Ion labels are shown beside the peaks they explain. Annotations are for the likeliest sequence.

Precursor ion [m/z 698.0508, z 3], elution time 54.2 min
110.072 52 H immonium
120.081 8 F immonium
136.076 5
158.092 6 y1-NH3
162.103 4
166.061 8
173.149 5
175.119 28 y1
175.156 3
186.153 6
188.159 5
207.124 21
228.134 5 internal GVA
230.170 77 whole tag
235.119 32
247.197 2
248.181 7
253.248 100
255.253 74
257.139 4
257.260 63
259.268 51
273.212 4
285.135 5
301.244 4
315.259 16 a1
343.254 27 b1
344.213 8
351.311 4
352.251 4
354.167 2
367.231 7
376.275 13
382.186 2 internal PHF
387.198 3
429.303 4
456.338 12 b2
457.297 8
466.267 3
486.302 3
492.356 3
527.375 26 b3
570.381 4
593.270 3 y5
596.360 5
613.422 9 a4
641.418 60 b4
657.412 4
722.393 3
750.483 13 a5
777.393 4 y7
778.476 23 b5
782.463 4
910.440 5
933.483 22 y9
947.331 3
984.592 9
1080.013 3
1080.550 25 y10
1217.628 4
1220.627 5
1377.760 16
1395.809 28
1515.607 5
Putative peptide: (tmt)-LLANHPHFGVALMTADR, probability 0.99
Chemical formula: C91[13C]4H151N26[15N]O24S; Theoretical neutral mass: 2091.1251 Da; Explained intensity: 42%; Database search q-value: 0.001; Species: Pisum sativum; Neutral mass: 2091.131 Da

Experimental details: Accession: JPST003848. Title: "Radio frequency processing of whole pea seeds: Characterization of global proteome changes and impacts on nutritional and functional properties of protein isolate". Sample from Lathyrus oleraceus subsp. oleraceus. Sample conditions: material: seed protein isolate. The proteins were cleaved with trypsin. Source instrument: Q Exactive.